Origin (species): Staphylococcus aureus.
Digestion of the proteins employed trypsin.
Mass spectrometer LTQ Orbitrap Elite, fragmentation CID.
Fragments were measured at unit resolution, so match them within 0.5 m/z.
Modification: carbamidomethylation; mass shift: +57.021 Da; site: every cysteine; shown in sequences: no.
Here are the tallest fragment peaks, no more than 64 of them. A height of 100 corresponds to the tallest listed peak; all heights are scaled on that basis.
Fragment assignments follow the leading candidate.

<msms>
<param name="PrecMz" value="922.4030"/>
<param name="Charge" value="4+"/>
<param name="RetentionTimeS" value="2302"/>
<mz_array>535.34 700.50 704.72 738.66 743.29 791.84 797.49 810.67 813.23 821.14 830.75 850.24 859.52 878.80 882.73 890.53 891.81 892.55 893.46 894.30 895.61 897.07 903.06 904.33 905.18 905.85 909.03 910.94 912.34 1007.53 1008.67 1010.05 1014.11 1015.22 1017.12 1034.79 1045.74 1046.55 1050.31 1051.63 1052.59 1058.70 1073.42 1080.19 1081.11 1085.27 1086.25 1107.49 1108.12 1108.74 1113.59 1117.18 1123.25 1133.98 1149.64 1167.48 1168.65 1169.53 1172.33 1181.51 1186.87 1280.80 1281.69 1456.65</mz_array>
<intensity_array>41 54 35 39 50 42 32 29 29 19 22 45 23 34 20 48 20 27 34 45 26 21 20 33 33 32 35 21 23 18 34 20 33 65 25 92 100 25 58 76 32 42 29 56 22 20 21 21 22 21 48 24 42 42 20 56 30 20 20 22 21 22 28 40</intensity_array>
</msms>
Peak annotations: 535.34 -> y5+, 892.55 -> y8+, 1007.53 -> y9+, 1167.48 -> y10+, 1280.80 -> y11+, 878.80 -> y15++, 743.29 -> y19+++, 1015.22 -> y26+++, 1080.19 -> y28+++, 1186.87 -> y30+++, 909.03 -> b15++, 1058.70 -> b18++, 894.30 -> b22+++, 1051.63 -> b26+++, 1085.27 -> b27+++, 1168.65 -> y10+ M+1
Putative peptide: ECCHGDLLECADD[Methyl]RADLAKYICDNQDTISSK
Confidence: less likely, 15%
Other possibilities: ECCHGDLLECADDRAD[Methyl]LAKYICDNQDTISSK - less likely, 10%; E[Methyl]CCHGDLLECADDRADLAKYICDNQDTISSK - less likely, 10%; ECCHGDLLE[Methyl]CADDRADLAKYICDNQDTISSK - less likely, 10%
Precursor neutral mass: 3685.583 Da